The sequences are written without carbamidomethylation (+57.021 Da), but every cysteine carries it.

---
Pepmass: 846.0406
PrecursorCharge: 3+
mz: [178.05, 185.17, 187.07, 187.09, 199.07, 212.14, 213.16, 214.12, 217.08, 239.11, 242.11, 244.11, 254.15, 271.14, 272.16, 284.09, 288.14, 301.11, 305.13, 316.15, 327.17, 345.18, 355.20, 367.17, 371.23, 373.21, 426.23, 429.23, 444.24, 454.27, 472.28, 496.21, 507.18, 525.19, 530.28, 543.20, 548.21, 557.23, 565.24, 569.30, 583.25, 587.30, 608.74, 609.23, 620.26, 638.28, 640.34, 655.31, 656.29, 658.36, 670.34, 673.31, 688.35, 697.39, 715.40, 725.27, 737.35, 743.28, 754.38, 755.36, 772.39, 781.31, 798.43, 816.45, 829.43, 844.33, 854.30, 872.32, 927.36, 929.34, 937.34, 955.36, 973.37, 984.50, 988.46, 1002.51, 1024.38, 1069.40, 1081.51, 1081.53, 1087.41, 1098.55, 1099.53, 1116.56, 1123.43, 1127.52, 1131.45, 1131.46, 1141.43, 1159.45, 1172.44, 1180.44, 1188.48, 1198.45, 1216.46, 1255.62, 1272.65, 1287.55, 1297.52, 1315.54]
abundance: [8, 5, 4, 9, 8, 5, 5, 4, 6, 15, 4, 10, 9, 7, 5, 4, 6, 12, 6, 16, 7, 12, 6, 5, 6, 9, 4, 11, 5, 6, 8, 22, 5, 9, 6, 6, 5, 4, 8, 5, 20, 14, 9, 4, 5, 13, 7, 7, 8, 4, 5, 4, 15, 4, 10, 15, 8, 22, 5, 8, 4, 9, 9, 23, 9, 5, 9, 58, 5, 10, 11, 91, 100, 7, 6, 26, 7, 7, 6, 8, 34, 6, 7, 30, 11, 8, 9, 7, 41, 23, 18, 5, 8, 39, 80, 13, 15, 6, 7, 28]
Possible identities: no peptide assigned
Neutral mass: 2535.100 Da

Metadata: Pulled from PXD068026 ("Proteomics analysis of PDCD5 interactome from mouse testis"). The analysed material came from Mus musculus. Digestion enzyme: trypsin. For these measurements the instrument was Q Exactive Plus. Multiply charged fragments may be listed at their singly charged m/z, since the data were charge-deconvoluted.